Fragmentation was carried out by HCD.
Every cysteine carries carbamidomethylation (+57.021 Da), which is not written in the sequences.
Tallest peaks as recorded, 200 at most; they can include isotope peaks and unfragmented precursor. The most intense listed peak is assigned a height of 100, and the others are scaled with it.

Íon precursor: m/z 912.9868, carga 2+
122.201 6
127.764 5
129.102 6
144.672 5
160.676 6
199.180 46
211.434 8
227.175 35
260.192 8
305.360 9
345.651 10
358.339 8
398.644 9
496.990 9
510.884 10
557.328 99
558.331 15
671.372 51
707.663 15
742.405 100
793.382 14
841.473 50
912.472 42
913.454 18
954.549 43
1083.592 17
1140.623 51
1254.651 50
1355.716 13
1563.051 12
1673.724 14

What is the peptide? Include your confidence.
LIENTNGELVANPEALK
Est. probability: 0.99

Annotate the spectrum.
y7 742.405 | y5 557.328 | y11 1140.623 | y6 671.372 | y12 1254.651 | y8 841.473 | a2 199.180 | y9 954.549 | b2 227.175 | y10 1083.592 | y5 M+1 558.331 | y13 1355.716 | y2 260.192 | y1-H2O 129.102

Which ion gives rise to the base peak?
The ion at m/z 742.405 is y7, corresponding to the last 7 residues (ANPEALK), charge 1+.

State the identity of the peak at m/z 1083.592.
That peak, m/z 1083.592, is y10: the last 10 residues (ELVANPEALK), charge 1+.